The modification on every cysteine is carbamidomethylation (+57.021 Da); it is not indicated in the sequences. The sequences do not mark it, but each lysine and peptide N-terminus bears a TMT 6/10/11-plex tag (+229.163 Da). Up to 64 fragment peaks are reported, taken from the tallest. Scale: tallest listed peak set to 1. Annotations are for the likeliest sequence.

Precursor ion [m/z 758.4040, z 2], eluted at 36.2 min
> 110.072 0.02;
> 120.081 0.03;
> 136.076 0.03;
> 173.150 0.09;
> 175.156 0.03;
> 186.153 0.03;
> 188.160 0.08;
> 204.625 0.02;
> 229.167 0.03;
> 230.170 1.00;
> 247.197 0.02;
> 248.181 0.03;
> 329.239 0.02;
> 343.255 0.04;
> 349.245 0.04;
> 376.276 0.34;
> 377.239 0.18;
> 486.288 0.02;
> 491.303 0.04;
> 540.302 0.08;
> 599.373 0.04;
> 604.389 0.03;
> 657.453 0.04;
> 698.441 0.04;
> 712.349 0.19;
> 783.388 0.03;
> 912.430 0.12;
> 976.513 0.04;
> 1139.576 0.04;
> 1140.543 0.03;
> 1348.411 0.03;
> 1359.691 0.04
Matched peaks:
- 230.170: whole tag
- 376.276: y(1)
- 712.349: b(4)
- 377.239: b(1)
- 912.430: b(6)
- 540.302: b(2)
- 1139.576: y(8)
- 349.245: a(1)
- 491.303: y(2)
- 976.513: y(7)
- 604.389: y(3)
- 120.081: immonium F
- 136.076: immonium Y
- 1140.543: b(8)
- 783.388: b(5)
Possible peptides:
1. FYGDAELDK [very strong]
PTMs: only the fixed ones; Elemental formula: C64[13C]8H108N12[15N]2O21; Theoretical neutral mass: 1514.8023 Da; Intensity explained: 78%; Bond coverage: 7 of 8; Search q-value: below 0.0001; Precursor neutral mass: 1514.793 Da; Order not shown by the fragments: G3-D4

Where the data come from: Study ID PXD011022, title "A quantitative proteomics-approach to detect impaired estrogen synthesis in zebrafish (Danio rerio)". organism=Danio rerio. The sample: material: testis; time: 21 days exposure. Digested with trypsin. Recorded on Q Exactive.